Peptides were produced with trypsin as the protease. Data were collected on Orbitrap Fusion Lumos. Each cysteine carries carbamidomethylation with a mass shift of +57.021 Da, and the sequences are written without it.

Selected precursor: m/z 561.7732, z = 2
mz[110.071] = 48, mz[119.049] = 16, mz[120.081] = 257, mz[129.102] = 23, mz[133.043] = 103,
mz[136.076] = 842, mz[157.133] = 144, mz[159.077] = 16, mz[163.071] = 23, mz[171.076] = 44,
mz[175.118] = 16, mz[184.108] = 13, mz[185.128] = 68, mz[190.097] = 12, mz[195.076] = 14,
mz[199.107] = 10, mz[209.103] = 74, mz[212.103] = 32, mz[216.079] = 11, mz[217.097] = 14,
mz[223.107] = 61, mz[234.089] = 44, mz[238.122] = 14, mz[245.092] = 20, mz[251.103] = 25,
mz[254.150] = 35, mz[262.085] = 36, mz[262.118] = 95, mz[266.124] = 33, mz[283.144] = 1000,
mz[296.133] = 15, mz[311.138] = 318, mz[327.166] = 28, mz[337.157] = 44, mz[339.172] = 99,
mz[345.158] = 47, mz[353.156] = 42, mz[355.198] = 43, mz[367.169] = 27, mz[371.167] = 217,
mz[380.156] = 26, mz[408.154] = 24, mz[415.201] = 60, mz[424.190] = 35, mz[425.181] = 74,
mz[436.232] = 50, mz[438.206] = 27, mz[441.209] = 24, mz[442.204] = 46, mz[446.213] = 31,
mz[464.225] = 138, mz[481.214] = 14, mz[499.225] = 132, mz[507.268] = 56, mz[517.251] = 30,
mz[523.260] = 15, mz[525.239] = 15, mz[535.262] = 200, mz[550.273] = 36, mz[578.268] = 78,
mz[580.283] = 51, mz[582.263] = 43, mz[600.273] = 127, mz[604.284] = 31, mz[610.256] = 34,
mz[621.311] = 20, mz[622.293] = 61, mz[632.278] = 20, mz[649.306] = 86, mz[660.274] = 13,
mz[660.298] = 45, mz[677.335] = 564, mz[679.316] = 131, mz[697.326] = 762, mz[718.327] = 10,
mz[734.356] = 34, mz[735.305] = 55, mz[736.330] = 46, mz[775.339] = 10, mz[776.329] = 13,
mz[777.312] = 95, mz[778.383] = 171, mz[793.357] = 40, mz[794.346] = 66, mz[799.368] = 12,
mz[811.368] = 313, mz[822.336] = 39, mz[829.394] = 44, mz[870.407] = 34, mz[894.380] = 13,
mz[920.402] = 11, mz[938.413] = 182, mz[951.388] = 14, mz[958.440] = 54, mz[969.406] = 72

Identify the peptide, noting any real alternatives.
1. ALCTPGYNAR: 99%

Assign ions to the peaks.
133.043 C(cam) immonium, 136.076 Y immonium, 157.133 a2, 175.118 y1, 185.128 b2, 339.172 y6²⁺, 345.158 b3, 517.251 y9-H2O²⁺, 523.260 y4, 580.283 y5, 582.263 b6-H2O, 677.335 y6, 778.383 y7, 920.402 y8-H2O, 938.413 y8

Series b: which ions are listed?
b2 and b3.